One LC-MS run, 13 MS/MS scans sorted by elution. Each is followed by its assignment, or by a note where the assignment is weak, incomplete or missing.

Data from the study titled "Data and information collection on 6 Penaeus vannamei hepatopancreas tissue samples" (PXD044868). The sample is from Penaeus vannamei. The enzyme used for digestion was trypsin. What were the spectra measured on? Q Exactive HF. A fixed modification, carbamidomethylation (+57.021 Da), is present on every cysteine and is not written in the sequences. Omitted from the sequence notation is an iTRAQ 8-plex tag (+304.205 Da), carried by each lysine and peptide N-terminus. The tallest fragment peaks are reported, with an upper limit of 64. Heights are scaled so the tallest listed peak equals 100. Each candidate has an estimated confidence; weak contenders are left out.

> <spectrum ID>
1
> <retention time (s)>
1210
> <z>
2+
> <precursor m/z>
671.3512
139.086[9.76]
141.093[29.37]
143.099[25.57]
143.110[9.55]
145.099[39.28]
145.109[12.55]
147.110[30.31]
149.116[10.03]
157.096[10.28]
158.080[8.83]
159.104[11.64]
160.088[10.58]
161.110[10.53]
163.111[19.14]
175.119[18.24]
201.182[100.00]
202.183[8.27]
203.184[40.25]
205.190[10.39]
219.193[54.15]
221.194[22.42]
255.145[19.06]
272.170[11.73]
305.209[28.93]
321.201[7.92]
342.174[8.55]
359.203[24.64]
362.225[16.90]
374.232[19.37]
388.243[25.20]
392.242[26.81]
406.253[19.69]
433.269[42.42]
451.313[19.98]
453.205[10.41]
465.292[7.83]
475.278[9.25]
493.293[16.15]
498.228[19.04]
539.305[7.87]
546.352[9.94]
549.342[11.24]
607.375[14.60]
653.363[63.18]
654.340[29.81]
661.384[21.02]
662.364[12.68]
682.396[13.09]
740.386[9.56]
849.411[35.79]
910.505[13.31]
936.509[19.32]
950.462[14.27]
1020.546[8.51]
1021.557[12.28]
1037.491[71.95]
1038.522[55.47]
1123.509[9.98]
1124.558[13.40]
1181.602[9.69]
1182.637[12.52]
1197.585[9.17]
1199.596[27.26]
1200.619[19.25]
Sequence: STPYTESPR
Certainty: 80%
What each peak is:
mz,ion
175.12,y1
255.15,y2-NH3
272.17,y2
342.17,y3-NH3
359.20,y3
392.24,b1
465.29,a2
475.28,b2-H2O
493.29,b2
849.41,y7
950.46,y8

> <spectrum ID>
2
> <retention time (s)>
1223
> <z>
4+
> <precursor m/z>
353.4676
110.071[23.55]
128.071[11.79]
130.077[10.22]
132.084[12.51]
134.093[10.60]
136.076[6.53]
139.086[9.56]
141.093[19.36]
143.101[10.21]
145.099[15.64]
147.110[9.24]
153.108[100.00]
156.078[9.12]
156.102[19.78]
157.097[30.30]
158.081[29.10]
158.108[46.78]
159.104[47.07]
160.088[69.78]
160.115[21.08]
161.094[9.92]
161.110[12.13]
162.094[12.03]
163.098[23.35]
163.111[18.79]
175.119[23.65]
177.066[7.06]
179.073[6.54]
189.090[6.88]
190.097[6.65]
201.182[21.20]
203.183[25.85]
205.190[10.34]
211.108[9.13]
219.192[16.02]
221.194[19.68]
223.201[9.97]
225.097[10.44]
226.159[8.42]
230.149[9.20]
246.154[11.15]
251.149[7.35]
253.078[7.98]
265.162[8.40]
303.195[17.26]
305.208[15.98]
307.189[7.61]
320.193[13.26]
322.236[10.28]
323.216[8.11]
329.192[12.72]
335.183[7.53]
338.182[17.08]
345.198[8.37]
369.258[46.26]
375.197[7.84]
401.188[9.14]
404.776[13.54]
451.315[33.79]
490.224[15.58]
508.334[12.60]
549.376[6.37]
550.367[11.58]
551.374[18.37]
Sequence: KALDEAR
Certainty: 90%
Monoisotopic mass: 1409.8452 Da; Precursor mass error: -2.8 ppm
What each peak is:
mz,ion
175.12,y1
246.15,y2
369.26,b1 2+
375.20,y3
404.78,b2 2+
490.22,y4

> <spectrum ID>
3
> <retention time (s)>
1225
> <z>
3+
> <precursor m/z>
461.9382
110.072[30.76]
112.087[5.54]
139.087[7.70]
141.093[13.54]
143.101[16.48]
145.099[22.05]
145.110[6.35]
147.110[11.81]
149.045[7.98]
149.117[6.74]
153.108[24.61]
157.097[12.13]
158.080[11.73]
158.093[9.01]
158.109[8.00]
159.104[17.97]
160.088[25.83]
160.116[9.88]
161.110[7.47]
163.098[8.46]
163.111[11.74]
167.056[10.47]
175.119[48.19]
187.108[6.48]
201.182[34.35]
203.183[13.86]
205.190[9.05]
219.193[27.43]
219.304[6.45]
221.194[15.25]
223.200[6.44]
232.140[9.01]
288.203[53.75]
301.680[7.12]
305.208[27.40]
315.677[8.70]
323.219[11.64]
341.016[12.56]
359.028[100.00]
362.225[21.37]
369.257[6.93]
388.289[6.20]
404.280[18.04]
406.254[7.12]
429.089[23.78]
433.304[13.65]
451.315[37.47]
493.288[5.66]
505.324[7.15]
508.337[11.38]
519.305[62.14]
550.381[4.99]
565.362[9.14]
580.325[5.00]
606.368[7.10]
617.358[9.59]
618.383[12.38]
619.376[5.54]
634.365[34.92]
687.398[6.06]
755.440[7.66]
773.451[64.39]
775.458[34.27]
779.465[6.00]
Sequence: VDVSNNK
Certainty: 65%
What each peak is:
mz,ion
404.28,b1
433.30,y1-H2O
451.32,y1
519.31,b2
565.36,y2
618.38,b3
687.40,b4-H2O

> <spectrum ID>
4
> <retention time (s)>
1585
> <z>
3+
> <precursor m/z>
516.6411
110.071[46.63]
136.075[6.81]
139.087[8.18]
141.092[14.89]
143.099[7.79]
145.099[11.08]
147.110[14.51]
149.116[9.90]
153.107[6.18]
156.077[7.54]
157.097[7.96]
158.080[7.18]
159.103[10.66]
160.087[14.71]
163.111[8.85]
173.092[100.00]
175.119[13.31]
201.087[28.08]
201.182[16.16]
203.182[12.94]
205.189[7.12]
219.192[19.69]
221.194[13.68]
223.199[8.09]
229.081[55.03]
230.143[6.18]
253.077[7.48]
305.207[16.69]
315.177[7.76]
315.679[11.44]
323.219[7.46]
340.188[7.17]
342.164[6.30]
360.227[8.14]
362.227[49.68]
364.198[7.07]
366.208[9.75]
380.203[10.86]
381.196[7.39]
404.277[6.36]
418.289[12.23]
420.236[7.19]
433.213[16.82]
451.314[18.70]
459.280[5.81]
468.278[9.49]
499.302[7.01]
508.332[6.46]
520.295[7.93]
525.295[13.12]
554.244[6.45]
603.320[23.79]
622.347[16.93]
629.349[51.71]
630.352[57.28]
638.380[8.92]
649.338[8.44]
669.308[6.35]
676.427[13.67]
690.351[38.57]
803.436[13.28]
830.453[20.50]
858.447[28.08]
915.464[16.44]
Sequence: YPGHIPAGK
Certainty: 65%
What each peak is:
mz,ion
110.07,immonium H
136.08,immonium Y
380.20,b4 2+
451.31,y1
468.28,b1
508.33,y2
622.35,b3
676.43,y4

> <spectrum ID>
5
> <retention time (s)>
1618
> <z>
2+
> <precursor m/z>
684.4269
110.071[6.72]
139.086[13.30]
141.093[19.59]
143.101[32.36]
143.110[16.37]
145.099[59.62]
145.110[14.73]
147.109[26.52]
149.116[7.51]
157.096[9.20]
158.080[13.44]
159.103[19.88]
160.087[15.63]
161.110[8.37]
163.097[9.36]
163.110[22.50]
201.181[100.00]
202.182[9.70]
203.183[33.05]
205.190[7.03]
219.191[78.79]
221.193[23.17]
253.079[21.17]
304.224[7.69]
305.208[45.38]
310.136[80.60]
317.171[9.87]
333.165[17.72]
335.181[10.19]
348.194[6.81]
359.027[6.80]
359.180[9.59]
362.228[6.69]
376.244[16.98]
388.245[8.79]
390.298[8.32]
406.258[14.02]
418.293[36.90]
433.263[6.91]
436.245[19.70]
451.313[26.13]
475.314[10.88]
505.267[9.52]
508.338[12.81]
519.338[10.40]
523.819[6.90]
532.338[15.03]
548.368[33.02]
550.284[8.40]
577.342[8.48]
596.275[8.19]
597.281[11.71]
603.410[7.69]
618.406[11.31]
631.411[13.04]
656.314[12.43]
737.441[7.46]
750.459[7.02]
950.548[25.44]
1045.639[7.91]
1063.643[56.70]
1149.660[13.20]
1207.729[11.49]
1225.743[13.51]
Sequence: IGGVTQGK
Certainty: 80%
What each peak is:
mz,ion
305.21,intact tag
390.30,a1
418.29,b1
451.31,y1
475.31,b2
508.34,y2
532.34,b3
603.41,a4
631.41,b4
737.44,y4
950.55,y7

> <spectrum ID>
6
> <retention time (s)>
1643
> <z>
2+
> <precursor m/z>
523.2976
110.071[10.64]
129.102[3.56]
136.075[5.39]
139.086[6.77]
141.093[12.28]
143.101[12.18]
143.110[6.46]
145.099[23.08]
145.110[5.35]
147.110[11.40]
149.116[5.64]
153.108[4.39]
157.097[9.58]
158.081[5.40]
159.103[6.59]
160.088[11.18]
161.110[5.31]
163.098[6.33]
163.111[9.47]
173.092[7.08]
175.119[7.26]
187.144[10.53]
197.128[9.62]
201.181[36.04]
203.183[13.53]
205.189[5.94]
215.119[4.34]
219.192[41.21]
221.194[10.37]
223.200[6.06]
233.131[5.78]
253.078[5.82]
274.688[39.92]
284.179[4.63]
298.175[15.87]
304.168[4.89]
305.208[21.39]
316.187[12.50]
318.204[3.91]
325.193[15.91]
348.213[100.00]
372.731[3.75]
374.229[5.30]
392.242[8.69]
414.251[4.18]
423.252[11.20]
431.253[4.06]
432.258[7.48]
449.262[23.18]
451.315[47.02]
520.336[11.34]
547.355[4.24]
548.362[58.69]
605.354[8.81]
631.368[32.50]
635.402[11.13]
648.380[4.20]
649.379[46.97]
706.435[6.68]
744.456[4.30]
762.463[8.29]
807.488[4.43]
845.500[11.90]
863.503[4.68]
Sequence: not identified

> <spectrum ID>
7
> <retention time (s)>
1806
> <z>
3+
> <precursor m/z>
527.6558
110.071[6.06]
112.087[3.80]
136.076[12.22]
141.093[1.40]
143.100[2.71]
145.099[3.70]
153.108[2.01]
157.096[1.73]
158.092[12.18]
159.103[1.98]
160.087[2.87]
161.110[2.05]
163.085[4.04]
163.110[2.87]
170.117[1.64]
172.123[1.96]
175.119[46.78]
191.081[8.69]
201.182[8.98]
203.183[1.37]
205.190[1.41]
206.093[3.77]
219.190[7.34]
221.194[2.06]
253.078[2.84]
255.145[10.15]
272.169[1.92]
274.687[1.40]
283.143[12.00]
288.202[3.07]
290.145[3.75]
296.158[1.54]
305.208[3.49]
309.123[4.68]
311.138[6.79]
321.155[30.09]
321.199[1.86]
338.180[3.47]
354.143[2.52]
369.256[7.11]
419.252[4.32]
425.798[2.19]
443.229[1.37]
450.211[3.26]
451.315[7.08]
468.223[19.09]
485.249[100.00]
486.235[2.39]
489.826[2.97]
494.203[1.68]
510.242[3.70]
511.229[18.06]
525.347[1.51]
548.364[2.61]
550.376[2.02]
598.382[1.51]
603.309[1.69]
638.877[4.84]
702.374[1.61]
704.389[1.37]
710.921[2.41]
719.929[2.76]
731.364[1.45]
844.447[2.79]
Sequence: KIQALEDR
Certainty: 85%
Monoisotopic mass: 1579.9507 Da; Precursor mass error: -3.2 ppm
What each peak is:
mz,ion
112.09,immonium R-NH3
158.09,y1-NH3
175.12,y1
290.15,y2
369.26,b1 2+
425.80,b2 2+
489.83,b3 2+
525.35,b4 2+
603.31,y5
731.36,y6
844.45,y7

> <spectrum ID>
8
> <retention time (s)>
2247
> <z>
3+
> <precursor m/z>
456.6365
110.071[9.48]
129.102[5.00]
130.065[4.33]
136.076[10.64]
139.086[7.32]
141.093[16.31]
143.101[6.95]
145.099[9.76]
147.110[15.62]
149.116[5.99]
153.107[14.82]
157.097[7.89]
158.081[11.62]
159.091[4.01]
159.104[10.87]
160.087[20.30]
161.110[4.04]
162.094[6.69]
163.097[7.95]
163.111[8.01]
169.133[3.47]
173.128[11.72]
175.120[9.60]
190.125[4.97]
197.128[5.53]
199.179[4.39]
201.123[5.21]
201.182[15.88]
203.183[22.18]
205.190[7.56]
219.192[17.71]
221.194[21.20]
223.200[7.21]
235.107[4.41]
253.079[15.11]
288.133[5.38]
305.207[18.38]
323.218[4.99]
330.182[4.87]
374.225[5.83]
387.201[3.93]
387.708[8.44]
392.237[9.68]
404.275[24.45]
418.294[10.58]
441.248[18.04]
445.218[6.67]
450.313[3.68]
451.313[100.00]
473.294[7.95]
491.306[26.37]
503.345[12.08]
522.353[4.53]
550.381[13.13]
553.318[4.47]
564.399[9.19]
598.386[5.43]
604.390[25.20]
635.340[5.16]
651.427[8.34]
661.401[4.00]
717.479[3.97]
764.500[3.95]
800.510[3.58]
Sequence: none found

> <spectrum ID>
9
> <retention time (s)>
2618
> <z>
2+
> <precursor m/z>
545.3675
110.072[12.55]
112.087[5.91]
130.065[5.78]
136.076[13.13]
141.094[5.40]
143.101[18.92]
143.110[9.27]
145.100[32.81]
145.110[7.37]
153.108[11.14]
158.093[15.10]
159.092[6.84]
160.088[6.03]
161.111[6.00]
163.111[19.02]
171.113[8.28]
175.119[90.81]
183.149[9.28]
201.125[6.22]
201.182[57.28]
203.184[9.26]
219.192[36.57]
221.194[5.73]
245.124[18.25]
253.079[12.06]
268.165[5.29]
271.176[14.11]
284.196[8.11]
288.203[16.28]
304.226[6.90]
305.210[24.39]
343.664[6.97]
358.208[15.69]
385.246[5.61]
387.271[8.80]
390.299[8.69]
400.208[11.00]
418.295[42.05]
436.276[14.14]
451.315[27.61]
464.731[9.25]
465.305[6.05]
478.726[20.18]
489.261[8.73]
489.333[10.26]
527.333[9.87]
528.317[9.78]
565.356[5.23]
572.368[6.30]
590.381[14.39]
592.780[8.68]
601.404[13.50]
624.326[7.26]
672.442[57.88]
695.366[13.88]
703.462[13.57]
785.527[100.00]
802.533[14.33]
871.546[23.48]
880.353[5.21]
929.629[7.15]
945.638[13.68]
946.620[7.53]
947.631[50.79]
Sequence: IATIVIR
Certainty: 85%
Monoisotopic mass: 1088.7224 Da; Precursor mass error: -1.8 ppm
What each peak is:
mz,ion
112.09,immonium R-NH3
158.09,y1-NH3
175.12,y1
271.18,y2-NH3
288.20,y2
305.21,intact tag
385.25,int ATIV
387.27,y3
390.30,a1
418.30,b1
489.33,b2
572.37,b3-H2O
590.38,b3
601.40,y5
672.44,y6
703.46,b4
802.53,b5

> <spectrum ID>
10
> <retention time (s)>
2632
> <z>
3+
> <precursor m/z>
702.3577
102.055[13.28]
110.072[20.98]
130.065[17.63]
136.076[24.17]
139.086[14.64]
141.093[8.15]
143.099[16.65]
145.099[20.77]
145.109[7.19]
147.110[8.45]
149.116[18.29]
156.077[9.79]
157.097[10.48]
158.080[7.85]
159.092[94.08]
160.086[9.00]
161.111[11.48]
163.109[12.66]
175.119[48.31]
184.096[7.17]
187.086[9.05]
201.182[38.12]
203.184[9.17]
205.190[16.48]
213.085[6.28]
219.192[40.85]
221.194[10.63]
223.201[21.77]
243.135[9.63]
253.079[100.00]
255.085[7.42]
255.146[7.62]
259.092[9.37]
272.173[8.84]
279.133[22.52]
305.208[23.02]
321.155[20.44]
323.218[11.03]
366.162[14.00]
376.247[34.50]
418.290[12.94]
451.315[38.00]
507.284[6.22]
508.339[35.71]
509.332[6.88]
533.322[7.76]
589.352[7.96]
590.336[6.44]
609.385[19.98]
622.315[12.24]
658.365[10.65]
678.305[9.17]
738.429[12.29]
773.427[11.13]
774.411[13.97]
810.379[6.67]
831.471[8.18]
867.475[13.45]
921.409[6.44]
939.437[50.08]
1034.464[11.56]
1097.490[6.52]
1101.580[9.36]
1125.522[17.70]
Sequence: AMDTSEWLEETGK
Certainty: 99%
Monoisotopic mass: 2104.0608 Da; Precursor mass error: -4.5 ppm
What each peak is:
mz,ion
102.06,immonium E
159.09,immonium W
376.25,b1
451.32,y1
507.28,b2
508.34,y2
609.39,y3
622.32,b3
738.43,y4
867.48,y5
939.44,b6
1125.52,b7

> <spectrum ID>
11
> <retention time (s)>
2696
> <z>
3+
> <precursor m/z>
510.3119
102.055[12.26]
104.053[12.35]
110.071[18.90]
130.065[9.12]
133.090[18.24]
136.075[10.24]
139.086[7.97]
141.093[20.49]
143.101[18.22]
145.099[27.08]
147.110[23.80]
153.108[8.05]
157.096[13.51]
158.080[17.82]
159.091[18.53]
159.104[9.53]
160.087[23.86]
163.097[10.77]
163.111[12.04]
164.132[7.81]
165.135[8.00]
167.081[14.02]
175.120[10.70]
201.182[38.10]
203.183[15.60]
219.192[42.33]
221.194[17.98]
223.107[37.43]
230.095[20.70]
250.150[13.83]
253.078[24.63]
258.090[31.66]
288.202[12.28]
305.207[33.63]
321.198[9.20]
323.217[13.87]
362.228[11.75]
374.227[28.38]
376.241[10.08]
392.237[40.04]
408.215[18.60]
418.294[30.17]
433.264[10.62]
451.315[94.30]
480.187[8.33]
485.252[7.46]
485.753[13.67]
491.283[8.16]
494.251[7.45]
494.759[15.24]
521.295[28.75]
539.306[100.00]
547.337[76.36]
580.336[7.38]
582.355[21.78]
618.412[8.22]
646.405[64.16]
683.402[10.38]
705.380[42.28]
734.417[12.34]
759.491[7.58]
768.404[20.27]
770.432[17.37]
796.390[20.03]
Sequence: IEVISTMK
Certainty: 95%
Monoisotopic mass: 1527.9156 Da; Precursor mass error: -1.1 ppm
What each peak is:
mz,ion
102.06,immonium E
104.05,immonium M
418.29,b1
451.32,y1
547.34,b2
582.36,y2
618.41,a3
646.41,b3
683.40,y3
759.49,b4
770.43,y4

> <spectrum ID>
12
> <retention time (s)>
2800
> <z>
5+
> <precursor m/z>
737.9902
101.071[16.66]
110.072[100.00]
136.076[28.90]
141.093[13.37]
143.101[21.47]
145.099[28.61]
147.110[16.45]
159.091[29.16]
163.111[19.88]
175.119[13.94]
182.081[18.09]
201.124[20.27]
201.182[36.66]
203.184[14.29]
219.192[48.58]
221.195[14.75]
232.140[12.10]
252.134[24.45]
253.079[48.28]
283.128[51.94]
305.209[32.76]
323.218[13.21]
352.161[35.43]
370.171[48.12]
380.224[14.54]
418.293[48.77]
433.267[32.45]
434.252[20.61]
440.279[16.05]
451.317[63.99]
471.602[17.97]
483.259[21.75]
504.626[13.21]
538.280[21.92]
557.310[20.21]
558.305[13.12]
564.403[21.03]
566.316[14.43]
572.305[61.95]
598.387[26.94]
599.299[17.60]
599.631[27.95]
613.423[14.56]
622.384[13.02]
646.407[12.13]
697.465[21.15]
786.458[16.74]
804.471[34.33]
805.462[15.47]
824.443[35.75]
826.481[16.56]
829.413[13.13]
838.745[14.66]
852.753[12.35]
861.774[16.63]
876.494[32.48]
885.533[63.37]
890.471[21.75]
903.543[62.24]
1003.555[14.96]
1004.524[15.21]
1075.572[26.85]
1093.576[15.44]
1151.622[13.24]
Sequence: LIDTEINPHVDRWEAEGQFPAHEVFK
Certainty: 85%
Monoisotopic mass: 3684.9150 Da; Precursor mass error: -0.1 ppm
What each peak is:
mz,ion
101.07,immonium Q
110.07,immonium H
159.09,immonium W
305.21,intact tag
352.16,int HVD
418.29,b1
451.32,y1
566.32,y7 2+
598.39,y2
646.41,b3
697.47,y3
829.41,y18 3+
861.77,y19 3+
876.49,b5

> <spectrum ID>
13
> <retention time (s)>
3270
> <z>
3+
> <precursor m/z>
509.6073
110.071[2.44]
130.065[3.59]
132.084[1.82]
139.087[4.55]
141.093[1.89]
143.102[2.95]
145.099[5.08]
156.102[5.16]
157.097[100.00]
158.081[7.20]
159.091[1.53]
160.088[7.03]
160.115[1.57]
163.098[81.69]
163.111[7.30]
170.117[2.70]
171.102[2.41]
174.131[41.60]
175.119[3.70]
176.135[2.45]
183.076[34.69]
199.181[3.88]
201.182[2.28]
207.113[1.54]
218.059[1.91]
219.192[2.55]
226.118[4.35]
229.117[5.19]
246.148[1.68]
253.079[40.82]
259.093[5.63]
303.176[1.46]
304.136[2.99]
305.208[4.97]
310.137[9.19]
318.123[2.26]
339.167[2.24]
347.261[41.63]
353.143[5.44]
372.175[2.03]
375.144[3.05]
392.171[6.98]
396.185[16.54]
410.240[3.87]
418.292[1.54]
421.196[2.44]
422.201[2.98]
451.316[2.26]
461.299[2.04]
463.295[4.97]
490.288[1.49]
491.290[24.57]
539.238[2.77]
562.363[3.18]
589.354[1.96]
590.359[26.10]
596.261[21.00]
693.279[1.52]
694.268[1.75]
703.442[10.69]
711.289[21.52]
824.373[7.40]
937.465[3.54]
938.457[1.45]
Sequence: WVLIDGFGCR
Certainty: 99%
Monoisotopic mass: 1525.8018 Da; Precursor mass error: -1.1 ppm
What each peak is:
mz,ion
159.09,immonium W
175.12,y1
318.12,y2-NH3
375.14,y3-NH3
392.17,y3
463.30,a1
491.29,b1
539.24,y4
562.36,a2
590.36,b2
596.26,y5
693.28,y6-H2O
694.27,y6-NH3
703.44,b3
711.29,y6
824.37,y7
937.47,y8